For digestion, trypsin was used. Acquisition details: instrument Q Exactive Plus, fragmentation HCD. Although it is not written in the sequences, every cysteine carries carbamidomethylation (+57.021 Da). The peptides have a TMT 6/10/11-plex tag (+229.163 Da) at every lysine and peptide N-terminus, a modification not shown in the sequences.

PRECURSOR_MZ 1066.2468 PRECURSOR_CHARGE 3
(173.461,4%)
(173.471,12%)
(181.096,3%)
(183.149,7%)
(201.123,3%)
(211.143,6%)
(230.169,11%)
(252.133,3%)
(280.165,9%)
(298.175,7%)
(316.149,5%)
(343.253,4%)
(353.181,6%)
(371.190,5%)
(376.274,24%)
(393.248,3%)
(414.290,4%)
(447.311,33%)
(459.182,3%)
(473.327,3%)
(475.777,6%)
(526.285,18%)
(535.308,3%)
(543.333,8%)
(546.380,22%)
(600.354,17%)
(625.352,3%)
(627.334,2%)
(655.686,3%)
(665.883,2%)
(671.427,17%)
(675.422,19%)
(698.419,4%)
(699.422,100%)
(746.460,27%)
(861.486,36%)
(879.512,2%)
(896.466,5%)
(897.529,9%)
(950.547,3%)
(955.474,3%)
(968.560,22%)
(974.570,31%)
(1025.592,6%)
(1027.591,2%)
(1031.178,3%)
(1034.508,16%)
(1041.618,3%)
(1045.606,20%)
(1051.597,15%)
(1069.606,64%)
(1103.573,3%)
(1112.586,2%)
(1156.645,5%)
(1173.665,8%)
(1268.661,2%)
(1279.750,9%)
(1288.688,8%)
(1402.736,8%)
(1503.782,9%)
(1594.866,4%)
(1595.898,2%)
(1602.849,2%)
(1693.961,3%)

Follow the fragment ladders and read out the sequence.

The precursor's neutral mass is 3195.719 Da, given m/z 1066.2468 and charge 3+.

y ions: C-terminus first, starting mass water plus a proton (19.018):
y1 376.274: +357.256 = K(+229.16)
y2 447.311: +71.037 = A
y3 546.380: +99.069 = V
y4 675.422: +129.042 = E
y5 746.460: +71.038 = A
y6 861.486: +115.026 = D
y7 974.570: +113.084 = L/I
y8 1045.606: +71.036 = A
y9 1173.665: +128.059 = Q
y10 1288.688: +115.023 = D
y11 1402.736: +114.048 = N
y12 1503.782: +101.046 = T
y13 1602.849: +99.067 = V
From: last y ion; to: whole peptide (MH+); difference: 1593.88 = a gap of unknown composition

b series, reading in from the N-terminus, initial value a proton (1.007):
b1 343.253: +342.246 = L/I with the terminal +229.16
b2 414.290: +71.037 = A
b3 543.333: +129.043 = E
b4 600.354: +57.021 = G
b5 699.422: +99.068 = V
b7 897.529: +198.107 = possibly P + T (order not shown)
b8 968.560: +71.031 = A
b9 1069.606: +101.046 = T
b11 1279.750: +210.144 = possibly L/I + P (order not shown)
b ion 1693.961: +414.211 = a gap of unknown composition

Between the cleavages of b 1279.750 and y 1602.849, by the precursor mass: 315.13 = possibly E + W (order not shown)

Putting the steps together: LAEGV[gap 198.107]AT[gap 210.144][gap 315.13]VTNDQALDAEVAK. This is not a full sequence. Read L as L or I.

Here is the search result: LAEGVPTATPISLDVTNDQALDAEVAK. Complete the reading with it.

PT weighs 198.100, for the gap of 198.107.
PI weighs 210.137, for the gap of 210.144.
SLD weighs 315.143, for the gap of 315.13.
Whole peptide: calculated 3195.728 Da, measured 3195.719.

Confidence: high
Ions assigned: b5 (699.42), b9 (1069.61), y6 (861.49), y2 (447.31), y7 (974.57), y5 (746.46), y1 (376.27), y3 (546.38), b8 (968.56), y8 (1045.61), y4 (675.42), internal PISLD (526.29), b4 (600.35), a5 (671.43), b9-H2O (1051.60), intact tag (230.17), b7 (897.53), y12 (1503.78), b11 (1279.75), internal VPT-H2O (280.17), y9 (1173.67), y10 (1288.69), y11 (1402.74), b3 (543.33), internal VPT (298.18), internal PI-CO (183.15), internal PI (211.14), internal SLD (316.15), internal PTAT (371.19), y9-NH3 (1156.65), b2 (414.29), b1 (343.25), b8-H2O (950.55), internal IS (201.12), a9 (1041.62), internal PISLDV (625.35), internal TNDQ (459.18), b15 (1693.96), b7-H2O (879.51), y8-H2O (1027.59), y13 (1602.85)